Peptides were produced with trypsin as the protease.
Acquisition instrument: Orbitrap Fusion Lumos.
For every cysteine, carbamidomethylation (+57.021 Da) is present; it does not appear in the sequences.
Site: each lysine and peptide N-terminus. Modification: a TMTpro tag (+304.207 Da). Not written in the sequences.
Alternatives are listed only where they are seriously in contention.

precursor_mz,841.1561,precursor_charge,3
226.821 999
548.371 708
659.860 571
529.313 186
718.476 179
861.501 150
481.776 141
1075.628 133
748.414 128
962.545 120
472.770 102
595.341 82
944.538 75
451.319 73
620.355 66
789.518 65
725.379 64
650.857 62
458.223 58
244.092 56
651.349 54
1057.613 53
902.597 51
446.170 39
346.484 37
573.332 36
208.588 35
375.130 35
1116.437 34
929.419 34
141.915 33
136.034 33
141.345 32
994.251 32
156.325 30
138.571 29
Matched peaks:
451.319 y1 +K
548.371 y2 +P
718.476 y4 +GL
789.518 y5 +A
902.597 y6 +I
620.355 b3 +TVD
748.414 b4 +Q
861.501 b5 +L
962.545 b6 +T
1075.628 b7 +L
944.538 b6-H2O
1057.613 b7-H2O
375.130 int NEM
446.170 int NEMA
458.223 int DQLT
First choice: TVDQLTLNEMAVIAGLPK - confident
Mods: only the fixed ones
Elemental formula: C100[13C]14H195N23[15N]4O33S
Calculated monoisotopic mass: 2520.4482 Da
Mass error: -0.7 ppm
Matched intensity: 42%
Bond coverage: 10 of 17